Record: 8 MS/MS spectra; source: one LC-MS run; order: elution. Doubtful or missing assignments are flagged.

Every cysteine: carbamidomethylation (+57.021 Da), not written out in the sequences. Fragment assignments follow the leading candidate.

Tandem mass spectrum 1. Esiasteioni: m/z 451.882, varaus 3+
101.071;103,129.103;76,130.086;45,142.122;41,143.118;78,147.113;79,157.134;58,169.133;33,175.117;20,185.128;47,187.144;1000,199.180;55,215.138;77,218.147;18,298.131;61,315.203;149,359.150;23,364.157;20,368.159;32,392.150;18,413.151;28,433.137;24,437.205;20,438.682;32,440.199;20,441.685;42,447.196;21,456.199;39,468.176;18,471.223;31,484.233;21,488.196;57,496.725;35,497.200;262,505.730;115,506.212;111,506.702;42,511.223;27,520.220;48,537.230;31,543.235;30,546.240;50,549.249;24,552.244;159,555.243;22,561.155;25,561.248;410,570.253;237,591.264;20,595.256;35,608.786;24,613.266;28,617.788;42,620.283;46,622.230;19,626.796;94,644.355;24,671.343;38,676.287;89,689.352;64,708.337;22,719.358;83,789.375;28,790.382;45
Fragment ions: y1-H2O = 129.10, y1-NH3 = 130.09, y1 = 147.11, a2 = 187.14, b2 = 215.14, y2 = 218.15, y3 = 315.20, y6-H2O^2 = 368.16, y8-H2O^2 = 447.20, y8^2 = 456.20, y4 = 468.18, y9-H2O^2 = 496.73, y9^2 = 505.73, b9^2 = 520.22, y10-H2O^2 = 561.25, y10^2 = 570.25, b11-H2O^2 = 595.26, y11-H2O^2 = 617.79, y11^2 = 626.80
Likeliest peptide: TIEVSAERDPAK with a calcium ion in place of two protons (+37.947 Da) (unlocalised) (90%)

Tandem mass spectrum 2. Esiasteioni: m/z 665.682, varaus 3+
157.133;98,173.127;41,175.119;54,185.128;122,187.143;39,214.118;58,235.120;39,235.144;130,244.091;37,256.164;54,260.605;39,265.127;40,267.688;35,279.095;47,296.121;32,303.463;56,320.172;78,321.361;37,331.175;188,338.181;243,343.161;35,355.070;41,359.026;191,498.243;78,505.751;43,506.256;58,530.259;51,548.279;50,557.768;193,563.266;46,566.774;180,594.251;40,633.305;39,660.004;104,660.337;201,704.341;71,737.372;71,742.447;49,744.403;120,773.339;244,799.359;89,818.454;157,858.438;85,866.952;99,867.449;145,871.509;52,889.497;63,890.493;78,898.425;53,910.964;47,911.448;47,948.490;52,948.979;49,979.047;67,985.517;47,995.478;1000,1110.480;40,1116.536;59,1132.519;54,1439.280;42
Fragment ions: y1 = 175.12, a2 = 235.14, b8^2 = 505.75, b9^2 = 563.27, precursor-NH3^3 = 660.00, precursor-NH3^3 M+1 = 660.34, y6 = 742.45, y14-NH3^2 = 858.44, y14^2 = 866.95, y14^2 M+1 = 867.45, b15^2 = 910.96, y15^2 = 948.49
Likeliest peptide: VYLENPKKDQNQVILR + a calcium ion in place of two protons (+37.947 Da) (site open) (40%) or another sequence or form (60%)

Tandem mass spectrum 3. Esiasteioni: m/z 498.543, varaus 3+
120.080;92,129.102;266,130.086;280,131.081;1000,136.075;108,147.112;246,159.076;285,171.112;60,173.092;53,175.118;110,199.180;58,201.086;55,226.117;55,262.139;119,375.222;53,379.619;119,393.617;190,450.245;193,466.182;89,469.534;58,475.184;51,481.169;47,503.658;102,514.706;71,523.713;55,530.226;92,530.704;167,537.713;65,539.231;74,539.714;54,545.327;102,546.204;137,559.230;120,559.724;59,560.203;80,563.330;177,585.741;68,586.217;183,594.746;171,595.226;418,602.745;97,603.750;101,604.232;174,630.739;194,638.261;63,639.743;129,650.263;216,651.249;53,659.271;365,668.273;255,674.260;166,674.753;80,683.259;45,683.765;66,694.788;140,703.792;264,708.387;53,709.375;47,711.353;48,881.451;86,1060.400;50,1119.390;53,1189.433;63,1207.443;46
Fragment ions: y1-H2O = 129.10, y1-NH3 = 130.09, a2 = 131.08, imm(Y) = 136.08, y1 = 147.11, b2 = 159.08, internal GL = 171.11, internal AE-CO = 173.09, internal AE = 201.09, y2 = 262.14, y3 = 375.22, y12^3 = 469.53, y9-H2O^2 = 530.23, y9^2 = 539.23, y5 = 545.33, y10-H2O^2 = 594.75, y10^2 = 603.75, y11-H2O^2 = 659.27, y11^2 = 668.27, y12-H2O^2 = 694.79, y12^2 = 703.79, y6 = 708.39, b10 = 1119.39
Likeliest peptide: SAEEAMEYGLIDK, carrying a calcium ion in place of two protons (+37.947 Da) at an undetermined site (90%)

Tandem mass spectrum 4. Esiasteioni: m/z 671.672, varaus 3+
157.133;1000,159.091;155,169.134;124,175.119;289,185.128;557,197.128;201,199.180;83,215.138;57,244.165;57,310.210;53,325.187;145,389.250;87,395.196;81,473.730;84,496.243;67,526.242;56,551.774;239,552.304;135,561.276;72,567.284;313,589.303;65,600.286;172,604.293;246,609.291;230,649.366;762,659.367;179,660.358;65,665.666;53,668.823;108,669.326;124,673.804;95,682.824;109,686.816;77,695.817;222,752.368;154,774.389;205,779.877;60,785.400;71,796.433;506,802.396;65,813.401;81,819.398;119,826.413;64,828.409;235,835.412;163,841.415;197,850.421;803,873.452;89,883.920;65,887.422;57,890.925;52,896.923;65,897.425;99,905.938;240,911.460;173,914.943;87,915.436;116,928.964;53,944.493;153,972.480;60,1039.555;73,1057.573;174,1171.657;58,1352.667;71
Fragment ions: a2 = 157.13, internal PV-CO = 169.13, y1 = 175.12, b2 = 185.13, internal PV = 197.13, internal TI = 215.14, internal PVI = 310.21, y5^2 = 325.19, y3 = 389.25, b10^2 = 551.77, y14^3 = 567.28, b11-H2O^2 = 600.29, b11^2 = 609.29, y5 = 649.37, precursor-H2O^3 = 665.67, b12^2 = 682.82, y11-H2O^2 = 686.82, y11^2 = 695.82, y6 = 796.43, y14-H2O^2 = 841.42, y14^2 = 850.42, y15-H2O^2 = 905.94, y7 = 911.46, y15^2 = 914.94, y8 = 1039.56
Likeliest peptide: ALEPVIPSEKDFPYTIR plus a calcium ion in place of two protons (+37.947 Da), site not determined (90%)

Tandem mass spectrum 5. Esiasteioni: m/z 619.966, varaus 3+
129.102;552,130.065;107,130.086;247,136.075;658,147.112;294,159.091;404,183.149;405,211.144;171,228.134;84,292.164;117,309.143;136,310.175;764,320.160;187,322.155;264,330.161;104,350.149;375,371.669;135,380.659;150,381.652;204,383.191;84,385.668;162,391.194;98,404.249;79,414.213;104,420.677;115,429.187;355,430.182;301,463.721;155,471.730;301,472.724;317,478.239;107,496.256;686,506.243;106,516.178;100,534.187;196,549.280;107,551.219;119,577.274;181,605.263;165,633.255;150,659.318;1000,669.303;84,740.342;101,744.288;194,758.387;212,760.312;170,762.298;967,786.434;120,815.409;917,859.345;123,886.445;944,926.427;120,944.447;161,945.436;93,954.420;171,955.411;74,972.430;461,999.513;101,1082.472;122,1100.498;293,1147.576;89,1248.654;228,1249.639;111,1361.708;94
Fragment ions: y1-H2O = 129.10, y1-NH3 = 130.09, imm(Y) = 136.08, y1 = 147.11, imm(W) = 159.09, internal PI-CO = 183.15, internal PI = 211.14, internal AGV = 228.13, y2-H2O = 292.16, y2 = 310.18, internal GVY = 320.16, internal YW-CO = 322.16, y4^2 = 330.16, internal YW = 350.15, b7^2 = 381.65, internal AGVY = 391.19, b8^2 = 430.18, y3 = 496.26, b5-H2O = 516.18, b5 = 534.19, a6 = 605.26, b6 = 633.26, y4 = 659.32, b7-H2O = 744.29, y5 = 758.39, b7 = 762.30, y6 = 815.41, b8 = 859.35, y7 = 886.45, b9-H2O = 954.42, b9 = 972.43, y8 = 999.51, b11-H2O = 1082.47, b11 = 1100.50
Likeliest peptide: DGSLHVEPIAGVYWYK plus an aluminium ion in place of three protons (+23.958 Da), site not determined (90%)

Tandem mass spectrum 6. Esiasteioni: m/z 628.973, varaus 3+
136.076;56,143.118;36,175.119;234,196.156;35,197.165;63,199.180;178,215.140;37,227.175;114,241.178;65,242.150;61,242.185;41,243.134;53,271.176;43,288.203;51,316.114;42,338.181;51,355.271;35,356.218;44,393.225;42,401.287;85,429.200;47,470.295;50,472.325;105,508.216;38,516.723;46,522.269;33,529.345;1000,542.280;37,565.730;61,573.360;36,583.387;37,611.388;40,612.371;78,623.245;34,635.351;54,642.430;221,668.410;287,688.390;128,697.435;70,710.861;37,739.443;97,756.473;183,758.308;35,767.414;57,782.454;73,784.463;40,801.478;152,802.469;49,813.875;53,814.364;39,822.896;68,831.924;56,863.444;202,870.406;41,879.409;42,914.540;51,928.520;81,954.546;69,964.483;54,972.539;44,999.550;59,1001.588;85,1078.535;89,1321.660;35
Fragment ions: imm(Y) = 136.08, y1 = 175.12, internal LL-CO = 199.18, internal LL = 227.18, internal IGA = 242.15, b2 = 242.19, y2-NH3 = 271.18, y2 = 288.20, b3 = 355.27, y3 = 401.29, b4 = 470.30, y4 = 472.33, y5 = 529.35, y6 = 642.43, y7-NH3 = 739.44, y7 = 756.47, y9 = 928.52, y10 = 999.55
Likeliest peptide: KLLDYAEAGDNIGALLR + an iron(III) ion in place of three protons (+52.911 Da) (site open) (90%)

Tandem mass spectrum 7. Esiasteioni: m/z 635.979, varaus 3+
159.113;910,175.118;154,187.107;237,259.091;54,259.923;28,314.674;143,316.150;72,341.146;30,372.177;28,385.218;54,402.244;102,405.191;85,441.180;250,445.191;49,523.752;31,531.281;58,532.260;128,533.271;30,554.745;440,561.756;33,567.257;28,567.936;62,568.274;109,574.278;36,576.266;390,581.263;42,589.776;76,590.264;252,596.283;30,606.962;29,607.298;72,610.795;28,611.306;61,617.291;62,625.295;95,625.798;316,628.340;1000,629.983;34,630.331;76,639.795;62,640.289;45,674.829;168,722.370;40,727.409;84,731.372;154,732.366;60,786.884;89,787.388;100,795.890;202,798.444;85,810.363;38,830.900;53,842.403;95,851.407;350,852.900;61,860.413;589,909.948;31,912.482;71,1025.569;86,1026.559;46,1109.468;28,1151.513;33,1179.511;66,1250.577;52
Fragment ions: a2 = 159.11, y1 = 175.12, b2 = 187.11, internal EE = 259.09, y5^2 = 314.67, b3 = 316.15, internal PEN = 341.15, internal EEL = 372.18, y3-NH3 = 385.22, y3 = 402.24, b4 = 445.19, y4 = 531.28, y10-NH3^2 = 581.26, y10^2 = 589.78, y16^3 = 606.96, y5-NH3 = 611.31, y11^2 = 625.30, y5 = 628.34, y12^2 = 674.83, y13-H2O^2 = 722.37, y6 = 727.41, y13^2 = 731.37, y14-H2O^2 = 786.88, y14-NH3^2 = 787.39, y14^2 = 795.89, y7 = 798.44, y15-H2O^2 = 851.41, y15^2 = 860.41, y16^2 = 909.95, y8 = 912.48, y9 = 1025.57, b11 = 1179.51
Likeliest peptide: SVEELVADLNAVPENIR, carrying a calcium ion in place of two protons (+37.947 Da) at an undetermined site (90%)

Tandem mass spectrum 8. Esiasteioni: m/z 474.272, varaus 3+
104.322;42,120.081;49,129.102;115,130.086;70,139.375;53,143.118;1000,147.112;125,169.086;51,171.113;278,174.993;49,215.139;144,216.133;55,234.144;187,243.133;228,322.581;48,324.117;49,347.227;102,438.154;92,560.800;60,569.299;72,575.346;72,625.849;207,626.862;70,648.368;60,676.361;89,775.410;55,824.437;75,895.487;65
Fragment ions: no ion series assigned
Likeliest peptide: no confident match

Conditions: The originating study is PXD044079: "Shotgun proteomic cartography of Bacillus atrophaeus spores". Taxon: Bacillus atrophaeus ATCC 9372. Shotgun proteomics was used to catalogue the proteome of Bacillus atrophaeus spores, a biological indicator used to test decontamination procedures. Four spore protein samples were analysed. Recorded for this sample: strain: ATCC 9372; material: spores; extract: SDS-PAGE single band, trypsin digest. Digestion enzyme: trypsin. Recorded on Q Exactive HF.